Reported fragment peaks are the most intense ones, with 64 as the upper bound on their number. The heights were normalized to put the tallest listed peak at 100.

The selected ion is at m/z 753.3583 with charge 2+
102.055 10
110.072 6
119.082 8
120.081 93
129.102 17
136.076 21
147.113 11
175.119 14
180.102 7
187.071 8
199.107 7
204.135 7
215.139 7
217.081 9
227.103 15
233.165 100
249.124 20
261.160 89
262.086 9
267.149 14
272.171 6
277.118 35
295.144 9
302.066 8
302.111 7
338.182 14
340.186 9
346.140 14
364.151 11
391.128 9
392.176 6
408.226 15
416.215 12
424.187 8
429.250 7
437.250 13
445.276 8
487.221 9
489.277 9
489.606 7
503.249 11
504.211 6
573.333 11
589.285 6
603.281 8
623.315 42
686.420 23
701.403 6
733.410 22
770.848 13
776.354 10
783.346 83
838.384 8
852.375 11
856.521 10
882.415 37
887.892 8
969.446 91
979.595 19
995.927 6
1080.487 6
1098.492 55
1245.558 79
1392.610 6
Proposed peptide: LFFESVC(+57.02)GEVYR (confident)
Formula: C69H100N16O20S
Calculated mass: 1504.7021 Da
Intensity explained: 71%
Bond coverage: 9 of 11
Explained peaks: 175.119: y1, 338.182: y2, 437.250: y3, 623.315: y5, 783.346: y6, 392.176: y6++, 882.415: y7, 969.446: y8, 1098.492: y9, 1245.558: y10, 261.160: b2, 408.226: b3, 1080.487: y9-H2O, 233.165: a2, 187.071: GE internal, 217.081: ES internal, 249.124: FE-CO internal, 267.149: FF-CO internal, 277.118: FE internal, 295.144: FF internal, 346.140: FES-H2O internal, 364.151: FES internal, 424.187: FFE internal, 102.055: immonium E, 120.081: immonium F, 136.076: immonium Y
Likely also present: TC(+57.02)EILGELSSDDGHKGSIYAVSWSPDGK, charge 4, m/z 752.85; its peaks: 147.113: y1, 204.135: y2, 262.086: b2, 391.128: b3, 416.215: y4, 503.249: y5, 504.211: b4, 776.354: y7

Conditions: The sample comes from Arabidopsis thaliana. Sample conditions: strain: Columbia-0; genotype: wild type. Cleavage enzyme: trypsin. Peptides were fragmented with HCD and the spectra were recorded on Q Exactive HF.